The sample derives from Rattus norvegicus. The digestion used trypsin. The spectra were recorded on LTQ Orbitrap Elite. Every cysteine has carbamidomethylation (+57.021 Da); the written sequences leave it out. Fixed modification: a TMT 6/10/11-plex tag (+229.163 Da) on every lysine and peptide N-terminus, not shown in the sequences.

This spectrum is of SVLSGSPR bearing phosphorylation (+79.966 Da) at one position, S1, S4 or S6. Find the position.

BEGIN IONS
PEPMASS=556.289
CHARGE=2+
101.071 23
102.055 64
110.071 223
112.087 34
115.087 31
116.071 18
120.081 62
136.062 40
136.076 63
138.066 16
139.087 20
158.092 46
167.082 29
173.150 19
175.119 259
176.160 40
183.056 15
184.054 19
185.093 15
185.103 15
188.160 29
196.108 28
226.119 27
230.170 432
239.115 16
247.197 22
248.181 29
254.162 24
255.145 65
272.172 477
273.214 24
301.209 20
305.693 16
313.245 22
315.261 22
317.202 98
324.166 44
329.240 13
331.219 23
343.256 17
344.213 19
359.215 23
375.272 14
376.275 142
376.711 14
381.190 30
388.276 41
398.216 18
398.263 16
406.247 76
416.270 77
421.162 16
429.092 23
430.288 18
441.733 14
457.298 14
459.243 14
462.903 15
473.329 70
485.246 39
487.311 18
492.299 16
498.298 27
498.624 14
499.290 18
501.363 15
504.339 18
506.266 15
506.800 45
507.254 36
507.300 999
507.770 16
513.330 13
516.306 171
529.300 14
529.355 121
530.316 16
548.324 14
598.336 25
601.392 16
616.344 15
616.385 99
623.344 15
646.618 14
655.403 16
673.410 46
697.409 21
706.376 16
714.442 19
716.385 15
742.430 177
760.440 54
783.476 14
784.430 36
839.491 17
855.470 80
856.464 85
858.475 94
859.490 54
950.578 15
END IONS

With the modification on S6 there is a fit to b4 at 616.385 and b5 at 673.410; with it on S4 there is not. Putting the modification on S6 matches b1 at 317.202, b3 at 529.355 and b4 at 616.385; putting it on S1 does not. The modification is located at S6, i.e. SVLSGS(ph)PR.

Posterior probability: 99%
Fragment matches: 175.119 (y1); 272.172 (y2); 317.202 (b1); 416.270 (b2); 529.355 (b3); 616.385 (b4); 673.410 (b5); 158.092 (y1-17); 254.162 (y2-18); 255.145 (y2-17); 421.162 (y3-18); 398.216 (y4-98); 485.246 (y5-98); 598.336 (y6-98); 398.263 (b2-18); 655.403 (b5-18); 742.430 (b6-98); 388.276 (a2); 501.363 (a3); 507.300 (prec-98^2); 112.087 (imm R-17); 230.170 (cleaved tag)